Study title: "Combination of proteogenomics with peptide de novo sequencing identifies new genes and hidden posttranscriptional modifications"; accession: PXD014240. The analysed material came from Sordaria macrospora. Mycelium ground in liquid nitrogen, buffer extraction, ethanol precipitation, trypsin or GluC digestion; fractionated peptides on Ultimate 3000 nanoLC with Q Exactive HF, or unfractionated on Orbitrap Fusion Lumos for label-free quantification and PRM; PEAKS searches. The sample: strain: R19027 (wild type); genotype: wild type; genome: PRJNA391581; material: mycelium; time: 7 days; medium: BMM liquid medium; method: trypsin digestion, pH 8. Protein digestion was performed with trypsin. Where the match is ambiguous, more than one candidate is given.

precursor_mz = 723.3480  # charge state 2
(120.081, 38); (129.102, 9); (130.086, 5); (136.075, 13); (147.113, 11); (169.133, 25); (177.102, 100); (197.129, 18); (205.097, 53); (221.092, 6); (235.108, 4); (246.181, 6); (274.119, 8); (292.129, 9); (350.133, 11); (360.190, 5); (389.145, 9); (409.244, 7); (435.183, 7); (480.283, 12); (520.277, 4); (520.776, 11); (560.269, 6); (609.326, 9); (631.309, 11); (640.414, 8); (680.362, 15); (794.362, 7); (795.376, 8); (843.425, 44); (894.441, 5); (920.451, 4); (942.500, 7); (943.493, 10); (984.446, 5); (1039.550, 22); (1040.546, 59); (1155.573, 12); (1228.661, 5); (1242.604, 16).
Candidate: GFSDPVYAEAYVK
How sure: 99%
PTMs: none | Molecular formula: C68H96N14O21 | Matched intensity: 74% | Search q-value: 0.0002 | Neutral mass: 1444.681 Da | Cleavage: one end was not made by the enzyme
Annotated peaks: imm. F at 120.081 | y1-H2O at 129.102 | y1-NH3 at 130.086 | imm. Y at 136.075 | y1 at 147.113 | PV-CO internal at 169.133 | a2 at 177.102 | PV internal at 197.129 | b2 at 205.097 | FS internal at 235.108 | y2 at 246.181 | b3-H2O at 274.119 | b3 at 292.129 | FSD internal at 350.133 | PVY internal at 360.190 | b4-H2O at 389.145 | y3 at 409.244 | y4 at 480.283 | y9^2 at 520.277 | PVYAE internal at 560.269 | y5 at 609.326 | PVYAEA internal at 631.309 | y6 at 680.362 | y7 at 843.425 | y8 at 942.500 | y9 at 1039.550